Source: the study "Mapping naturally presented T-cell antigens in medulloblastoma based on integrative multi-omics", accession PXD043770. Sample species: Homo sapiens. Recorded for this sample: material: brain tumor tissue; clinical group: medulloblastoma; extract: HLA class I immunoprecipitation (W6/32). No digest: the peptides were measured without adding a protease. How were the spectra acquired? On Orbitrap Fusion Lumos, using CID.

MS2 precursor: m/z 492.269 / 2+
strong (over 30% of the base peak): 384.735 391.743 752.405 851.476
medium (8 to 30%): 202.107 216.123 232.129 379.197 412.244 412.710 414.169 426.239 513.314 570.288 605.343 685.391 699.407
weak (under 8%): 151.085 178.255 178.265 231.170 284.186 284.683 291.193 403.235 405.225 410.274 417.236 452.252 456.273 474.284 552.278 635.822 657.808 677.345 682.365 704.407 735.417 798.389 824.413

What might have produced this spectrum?
FTRSLFVN
Reliability: fairly confident, 95%

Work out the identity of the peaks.
y(2) 232.13
y(3) 379.20
b(3) 405.23
b(7)-H2O++ 417.24
b(7)++ 426.24
b(5) 605.34
y(6) 735.42
b(6) 752.41
b(7) 851.48